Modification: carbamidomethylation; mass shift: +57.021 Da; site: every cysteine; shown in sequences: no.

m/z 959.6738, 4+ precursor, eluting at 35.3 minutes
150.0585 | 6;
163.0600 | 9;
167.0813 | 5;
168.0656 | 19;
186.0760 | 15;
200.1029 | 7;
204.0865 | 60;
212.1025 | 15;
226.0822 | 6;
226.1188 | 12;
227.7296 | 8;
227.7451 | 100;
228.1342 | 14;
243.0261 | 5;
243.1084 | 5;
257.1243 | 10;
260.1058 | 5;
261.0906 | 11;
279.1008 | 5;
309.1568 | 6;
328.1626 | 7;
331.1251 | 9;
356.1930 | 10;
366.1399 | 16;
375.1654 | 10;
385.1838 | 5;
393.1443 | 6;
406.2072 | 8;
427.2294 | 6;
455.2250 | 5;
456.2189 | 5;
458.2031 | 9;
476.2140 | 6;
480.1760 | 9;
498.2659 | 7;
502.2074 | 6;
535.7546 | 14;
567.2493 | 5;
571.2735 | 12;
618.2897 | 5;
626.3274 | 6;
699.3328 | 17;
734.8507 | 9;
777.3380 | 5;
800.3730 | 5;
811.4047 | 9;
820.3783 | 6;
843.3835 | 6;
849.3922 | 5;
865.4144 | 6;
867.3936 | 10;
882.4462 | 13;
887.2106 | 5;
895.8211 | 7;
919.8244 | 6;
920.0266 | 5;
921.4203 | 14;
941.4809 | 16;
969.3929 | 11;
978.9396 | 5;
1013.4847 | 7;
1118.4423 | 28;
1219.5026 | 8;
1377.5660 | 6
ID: VQQAAQNAAMGAAQGAMNQPQTQYSATPNYTYSNEM
Estimated probability: 0.90
Not ruled out: none
Precursor mass error: -0.3 ppm
Intensity explained: 32%
Bonds covered: 15 of 35
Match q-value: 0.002
Peak annotations: 150.0585 y1; 279.1008 y2; 393.1443 y3; 480.1760 y4; 1118.4423 y9; 1219.5026 y10; 1377.5660 y12; 228.1342 b2; 356.1930 b3; 427.2294 b4; 498.2659 b5; 626.3274 b6; 811.4047 b8; 882.4462 b9; 1013.4847 b10; 261.0906 y2-H2O; 865.4144 b9-NH3; 200.1029 int GAA; 257.1243 int NAA; 260.1058 int AMG; 328.1626 int QQA; 331.1251 int SNE; 375.1654 int PNY; 385.1838 int AAQN; 455.2250 int QPQT; 476.2140 int TPNY; 618.2897 int PQTQY

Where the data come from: Digestion was done with trypsin. Fragmentation = HCD.